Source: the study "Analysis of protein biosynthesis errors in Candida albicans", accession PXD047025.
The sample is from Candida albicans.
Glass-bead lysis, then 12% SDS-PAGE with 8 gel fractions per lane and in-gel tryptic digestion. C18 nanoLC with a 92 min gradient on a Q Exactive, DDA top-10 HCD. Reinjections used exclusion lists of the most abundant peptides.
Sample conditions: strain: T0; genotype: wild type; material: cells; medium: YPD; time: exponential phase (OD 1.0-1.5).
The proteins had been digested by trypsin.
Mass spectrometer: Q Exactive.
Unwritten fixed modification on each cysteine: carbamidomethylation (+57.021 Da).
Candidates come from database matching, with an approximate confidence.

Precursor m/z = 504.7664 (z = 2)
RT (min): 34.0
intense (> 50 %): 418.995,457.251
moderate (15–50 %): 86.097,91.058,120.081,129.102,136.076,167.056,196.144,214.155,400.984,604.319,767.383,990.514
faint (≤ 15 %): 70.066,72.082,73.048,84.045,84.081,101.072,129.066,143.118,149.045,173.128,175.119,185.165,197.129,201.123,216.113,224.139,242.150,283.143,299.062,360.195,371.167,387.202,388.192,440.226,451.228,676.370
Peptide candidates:
* QIYFPQGR: 0.99
Modifications: none
Elemental formula: C47H69N13O12
Calculated mass: 1007.5189 Da
Error: -0.6 ppm
Intensity explained: 50%
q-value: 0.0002
Protein: Large ribosomal subunit protein uL23m (MRP20, A0A1D8PCJ1)
Position in protein: 119-126
Fragment assignments: 70.07 -> imm. P, 84.05 -> imm. Q-NH3, 86.10 -> imm. L/I, 101.07 -> a_1, 120.08 -> imm. F, 136.08 -> imm. Y, 175.12 -> y_1, 214.16 -> a_2, 224.14 -> b_2-H2O, 242.15 -> b_2, 360.20 -> y_3, 387.20 -> b_3-H2O, 440.23 -> y_4-NH3, 457.25 -> y_4, 604.32 -> y_5, 767.38 -> y_6